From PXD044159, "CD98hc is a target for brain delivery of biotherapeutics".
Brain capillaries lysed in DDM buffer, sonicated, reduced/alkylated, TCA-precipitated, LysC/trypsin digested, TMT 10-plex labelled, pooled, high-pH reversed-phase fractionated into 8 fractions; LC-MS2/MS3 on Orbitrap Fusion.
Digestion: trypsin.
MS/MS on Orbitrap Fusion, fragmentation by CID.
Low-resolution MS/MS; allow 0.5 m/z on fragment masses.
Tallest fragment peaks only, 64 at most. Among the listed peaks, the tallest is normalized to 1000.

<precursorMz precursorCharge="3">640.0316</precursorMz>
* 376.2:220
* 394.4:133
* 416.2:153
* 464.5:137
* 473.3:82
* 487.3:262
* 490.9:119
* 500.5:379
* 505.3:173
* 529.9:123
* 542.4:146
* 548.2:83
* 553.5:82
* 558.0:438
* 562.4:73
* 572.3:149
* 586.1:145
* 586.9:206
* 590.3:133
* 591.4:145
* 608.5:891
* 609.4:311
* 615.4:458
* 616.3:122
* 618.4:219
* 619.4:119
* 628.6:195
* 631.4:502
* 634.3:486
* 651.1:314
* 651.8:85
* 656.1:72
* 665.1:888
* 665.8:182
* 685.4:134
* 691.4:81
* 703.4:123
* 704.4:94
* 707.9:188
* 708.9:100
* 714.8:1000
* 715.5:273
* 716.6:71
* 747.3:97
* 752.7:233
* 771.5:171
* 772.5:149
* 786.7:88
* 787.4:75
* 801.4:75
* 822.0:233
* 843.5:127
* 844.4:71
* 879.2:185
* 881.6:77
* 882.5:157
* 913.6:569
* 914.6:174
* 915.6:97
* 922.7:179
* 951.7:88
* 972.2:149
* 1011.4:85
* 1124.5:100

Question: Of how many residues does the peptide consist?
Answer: 15 residues in total.

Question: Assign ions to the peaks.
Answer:
mz,ion
376.2,y1 +K[+229.1629]
500.5,y7^2+
558.0,y8^2+ +D
608.5,y9^2+ +T
665.1,y10^2+ +L
714.8,y11^2+ +V
590.3,b5
703.4,b6 +L
656.1,y10-H2O^2+
473.3,b4-H2O
572.3,b5-H2O
562.4,a5
634.3,parent-H2O^3+

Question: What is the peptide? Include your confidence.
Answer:
- LYTLVLTDPDAPSRK[+229.1629] (0.99)

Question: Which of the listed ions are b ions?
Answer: b5 and b6.

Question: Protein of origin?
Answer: Phosphatidylethanolamine-binding protein 1 (PEBP1, P30086), residues 63 to 77.

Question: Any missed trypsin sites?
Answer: The sequence shows 1: after R14.